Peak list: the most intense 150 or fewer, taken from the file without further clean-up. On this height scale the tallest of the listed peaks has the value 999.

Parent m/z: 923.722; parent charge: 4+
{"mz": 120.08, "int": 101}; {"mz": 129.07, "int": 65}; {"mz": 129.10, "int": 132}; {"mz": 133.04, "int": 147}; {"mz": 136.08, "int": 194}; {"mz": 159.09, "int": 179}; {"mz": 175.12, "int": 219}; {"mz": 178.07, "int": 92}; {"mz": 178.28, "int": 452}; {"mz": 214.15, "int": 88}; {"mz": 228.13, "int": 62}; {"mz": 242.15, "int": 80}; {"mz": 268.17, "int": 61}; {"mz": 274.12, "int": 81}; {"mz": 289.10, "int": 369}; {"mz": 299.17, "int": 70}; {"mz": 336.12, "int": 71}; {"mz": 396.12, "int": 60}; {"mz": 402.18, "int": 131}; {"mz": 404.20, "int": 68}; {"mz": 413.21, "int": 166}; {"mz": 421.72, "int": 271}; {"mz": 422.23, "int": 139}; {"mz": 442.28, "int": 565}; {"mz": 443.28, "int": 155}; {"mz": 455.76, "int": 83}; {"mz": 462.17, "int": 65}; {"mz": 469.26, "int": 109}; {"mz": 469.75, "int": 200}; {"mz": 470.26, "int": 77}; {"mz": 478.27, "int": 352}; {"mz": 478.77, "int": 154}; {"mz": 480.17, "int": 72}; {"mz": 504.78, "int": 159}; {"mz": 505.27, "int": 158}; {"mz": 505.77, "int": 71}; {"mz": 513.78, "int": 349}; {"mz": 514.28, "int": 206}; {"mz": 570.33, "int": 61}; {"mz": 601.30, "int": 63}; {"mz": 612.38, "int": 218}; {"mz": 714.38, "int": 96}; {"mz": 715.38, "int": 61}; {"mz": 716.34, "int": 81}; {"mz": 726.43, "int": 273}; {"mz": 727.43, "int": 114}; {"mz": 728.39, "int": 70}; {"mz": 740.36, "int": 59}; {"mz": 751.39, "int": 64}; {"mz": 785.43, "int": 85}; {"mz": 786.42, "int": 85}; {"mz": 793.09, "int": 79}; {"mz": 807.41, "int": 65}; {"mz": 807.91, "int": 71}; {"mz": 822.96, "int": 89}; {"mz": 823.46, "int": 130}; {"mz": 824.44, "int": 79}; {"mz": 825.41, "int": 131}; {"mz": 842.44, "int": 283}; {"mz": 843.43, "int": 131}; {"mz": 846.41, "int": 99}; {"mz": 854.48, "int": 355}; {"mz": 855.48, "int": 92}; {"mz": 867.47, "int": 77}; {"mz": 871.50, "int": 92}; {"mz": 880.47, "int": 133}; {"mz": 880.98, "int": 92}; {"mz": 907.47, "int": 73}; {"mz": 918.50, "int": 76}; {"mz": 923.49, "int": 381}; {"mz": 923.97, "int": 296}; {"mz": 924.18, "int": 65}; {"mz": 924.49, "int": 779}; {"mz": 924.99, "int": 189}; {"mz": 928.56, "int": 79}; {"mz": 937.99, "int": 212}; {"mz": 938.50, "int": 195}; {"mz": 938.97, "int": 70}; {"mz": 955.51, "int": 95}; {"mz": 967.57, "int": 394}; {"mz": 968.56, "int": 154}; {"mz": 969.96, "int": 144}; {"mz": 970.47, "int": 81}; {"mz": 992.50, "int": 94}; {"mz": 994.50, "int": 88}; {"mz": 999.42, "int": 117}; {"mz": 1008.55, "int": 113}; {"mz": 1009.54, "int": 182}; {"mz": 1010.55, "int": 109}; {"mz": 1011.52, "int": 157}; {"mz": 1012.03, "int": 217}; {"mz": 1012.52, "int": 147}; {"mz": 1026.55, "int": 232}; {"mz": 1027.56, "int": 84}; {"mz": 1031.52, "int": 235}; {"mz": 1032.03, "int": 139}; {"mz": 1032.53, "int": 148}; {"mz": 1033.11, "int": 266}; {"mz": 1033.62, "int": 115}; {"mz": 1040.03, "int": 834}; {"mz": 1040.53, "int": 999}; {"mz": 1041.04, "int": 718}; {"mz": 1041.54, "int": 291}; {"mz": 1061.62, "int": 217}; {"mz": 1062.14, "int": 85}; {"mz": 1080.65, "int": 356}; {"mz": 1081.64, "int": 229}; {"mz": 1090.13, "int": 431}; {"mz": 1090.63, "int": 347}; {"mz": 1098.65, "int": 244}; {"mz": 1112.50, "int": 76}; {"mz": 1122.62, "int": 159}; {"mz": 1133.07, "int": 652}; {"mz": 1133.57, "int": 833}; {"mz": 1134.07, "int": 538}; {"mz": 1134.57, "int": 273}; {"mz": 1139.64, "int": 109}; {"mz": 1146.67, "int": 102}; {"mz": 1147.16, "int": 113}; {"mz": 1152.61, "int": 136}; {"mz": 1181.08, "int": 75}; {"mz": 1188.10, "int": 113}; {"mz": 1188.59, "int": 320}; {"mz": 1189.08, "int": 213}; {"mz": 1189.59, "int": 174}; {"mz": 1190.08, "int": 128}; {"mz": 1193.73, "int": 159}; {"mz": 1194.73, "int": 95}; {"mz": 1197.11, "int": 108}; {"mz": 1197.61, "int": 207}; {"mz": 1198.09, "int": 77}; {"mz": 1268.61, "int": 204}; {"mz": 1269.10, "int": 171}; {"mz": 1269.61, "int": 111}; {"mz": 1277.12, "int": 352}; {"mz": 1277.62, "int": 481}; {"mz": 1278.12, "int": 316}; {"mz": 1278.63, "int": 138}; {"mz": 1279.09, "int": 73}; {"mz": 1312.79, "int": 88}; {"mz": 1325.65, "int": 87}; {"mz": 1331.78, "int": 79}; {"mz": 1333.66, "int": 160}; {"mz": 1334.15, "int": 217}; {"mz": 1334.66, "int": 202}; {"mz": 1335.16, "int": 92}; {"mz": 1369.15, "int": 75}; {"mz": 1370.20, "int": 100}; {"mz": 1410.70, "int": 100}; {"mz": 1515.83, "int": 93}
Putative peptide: QIKETGANLAIC[+57.0215]QWGFDDEANHLLLQNGLPAVR - very strong
Bond coverage: 22 of 32
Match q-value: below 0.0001
From protein: T-complex protein 1 subunit epsilon (Cct5, P80316)
Position in protein: 291-323
Fragment assignments:
- 1040.53: y19²⁺ iso1
- 1040.03: y19²⁺
- 1133.57: y20²⁺ iso1
- 1041.04: y19²⁺ iso2
- 1133.07: y20²⁺
- 442.28: y4
- 1134.07: y20²⁺ iso2
- 1277.62: y22²⁺ iso1
- 967.57: y9
- 289.10: internal C[+57.0215]Q
- 1080.65: y10
- 854.48: y8
- 478.27: b9²⁺
- 1277.12: y22²⁺
- 513.78: b10²⁺
- 1278.12: y22²⁺ iso2
- 1041.54: y19²⁺ iso3
- 842.44: b8
- 726.43: y7
- 1134.57: y20²⁺ iso3
- 421.72: b8²⁺
- 1031.52: y28³⁺
- 1026.55: b10
- 1081.64: y10 iso1
- 175.12: y1
- 612.38: y6
- 1012.03: y18²⁺ iso1
- 937.99: y17²⁺
- 1197.61: y21²⁺ iso1
- 514.28: b10²⁺ iso1
- 1268.61: y22-NH3²⁺
- 469.75: b9-NH3²⁺
- 938.50: y17²⁺ iso1
- 1009.54: b10-NH3
- 159.09: imm W
- 413.21: b8-NH3²⁺
- 1333.66: y23²⁺
- 1122.62: b11-NH3
- 504.78: b10-H2O²⁺
- 1193.73: y11
- 505.27: b10-NH3²⁺
- 1011.52: y18²⁺
- 443.28: y4 iso1
- 478.77: b9²⁺ iso1
- 133.04: imm C(cam)
- 422.23: b8²⁺ iso1
- 1278.63: y22²⁺ iso3
- 880.47: y16²⁺
- 825.41: b8-NH3
- 402.18: internal IC[+57.0215]Q
- 843.43: b8 iso1
- 823.46: y15²⁺ iso1
- 727.43: y7 iso1
- 1008.55: b10-H2O
- 1188.10: y21-H2O²⁺
- 1010.55: b10-NH3 iso1
- 1139.64: b11
- 469.26: b9-H2O²⁺
- 1197.11: y21²⁺
- 120.08: imm F
- 1410.70: b13-NH3
- 714.38: b13²⁺
- 955.51: b9
- 1194.73: y11 iso1
- 880.98: y16²⁺ iso1
- 822.96: y15²⁺
- 214.15: a2
- 1027.56: b10 iso1
- 274.12: internal IC[+57.0215]
- 242.15: b2
- 824.44: b8-H2O
- 470.26: b9-NH3²⁺ iso1
- 807.91: b14²⁺ iso1
- 728.39: b7
- 299.17: internal ANL
- 129.07: internal GA
- 807.41: b14²⁺
- 228.13: internal NL
- 570.33: b11²⁺
- 268.17: internal GLP

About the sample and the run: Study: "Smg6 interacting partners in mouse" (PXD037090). This one is from Mus musculus. Experimental condition: material: chromatoid body from testis; genotype: control (Smg6 floxed, Ngn3-Cre negative); extract: DDX4 immunoprecipitation (chromatoid body isolation). The protease used was trypsin. Note that the data were acquired on LTQ Orbitrap Elite with HCD fragmentation.